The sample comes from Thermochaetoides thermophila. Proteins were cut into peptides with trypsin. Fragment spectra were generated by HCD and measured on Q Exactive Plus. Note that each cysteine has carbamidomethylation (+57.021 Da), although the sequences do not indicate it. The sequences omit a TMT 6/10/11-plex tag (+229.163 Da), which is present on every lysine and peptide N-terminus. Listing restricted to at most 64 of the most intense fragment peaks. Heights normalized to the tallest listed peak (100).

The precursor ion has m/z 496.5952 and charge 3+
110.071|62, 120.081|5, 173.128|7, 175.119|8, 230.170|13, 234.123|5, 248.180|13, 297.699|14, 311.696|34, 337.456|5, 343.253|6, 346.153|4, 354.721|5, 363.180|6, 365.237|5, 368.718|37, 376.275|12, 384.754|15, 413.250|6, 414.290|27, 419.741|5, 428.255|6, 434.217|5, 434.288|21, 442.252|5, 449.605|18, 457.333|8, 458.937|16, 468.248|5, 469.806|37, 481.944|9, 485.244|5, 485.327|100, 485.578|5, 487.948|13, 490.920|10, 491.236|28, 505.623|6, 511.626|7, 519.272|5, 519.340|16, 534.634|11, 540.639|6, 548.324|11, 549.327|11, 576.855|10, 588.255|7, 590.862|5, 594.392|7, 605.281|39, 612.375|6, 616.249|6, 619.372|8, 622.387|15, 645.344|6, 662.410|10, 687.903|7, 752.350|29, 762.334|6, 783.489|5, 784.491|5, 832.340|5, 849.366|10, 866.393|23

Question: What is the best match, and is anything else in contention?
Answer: LAAHNFNGAMGR, 0.99

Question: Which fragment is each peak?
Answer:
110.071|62 Imm-H, 120.081|5 Imm-F, 173.128|7 n/a, 175.119|8 y1+, 230.170|13 whole tag, 234.123|5 n/a, 248.180|13 n/a, 297.699|14 n/a, 311.696|34 b4++, 337.456|5 n/a, 343.253|6 b1+, 346.153|4 y3-NH3+, 354.721|5 n/a, 363.180|6 y3+, 365.237|5 n/a, 368.718|37 b5++, 376.275|12 n/a, 384.754|15 n/a, 413.250|6 n/a, 414.290|27 b2+, 419.741|5 n/a, 428.255|6 n/a, 434.217|5 y4+, 434.288|21 n/a, 442.252|5 b6++, 449.605|18 n/a, 457.333|8 a3+, 458.937|16 n/a, 468.248|5 n/a, 469.806|37 n/a, 481.944|9 n/a, 485.244|5 n/a, 485.327|100 b3+, 485.578|5 n/a, 487.948|13 n/a, 490.920|10 precursor-NH3+++, 491.236|28 y5+, 505.623|6 n/a, 511.626|7 n/a, 519.272|5 b8-NH3++, 519.340|16 n/a, 534.634|11 n/a, 540.639|6 n/a, 548.324|11 n/a, 549.327|11 n/a, 576.855|10 n/a, 588.255|7 y6-NH3+, 590.862|5 n/a, 594.392|7 a4+, 605.281|39 y6+, 612.375|6 n/a, 616.249|6 n/a, 619.372|8 n/a, 622.387|15 b4+, 645.344|6 n/a, 662.410|10 n/a, 687.903|7 n/a, 752.350|29 y7+, 762.334|6 n/a, 783.489|5 n/a, 784.491|5 n/a, 832.340|5 n/a, 849.366|10 y8-NH3+, 866.393|23 y8+

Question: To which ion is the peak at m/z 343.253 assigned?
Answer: It is b1+ at m/z 343.253: the first residue (L), charge 1+.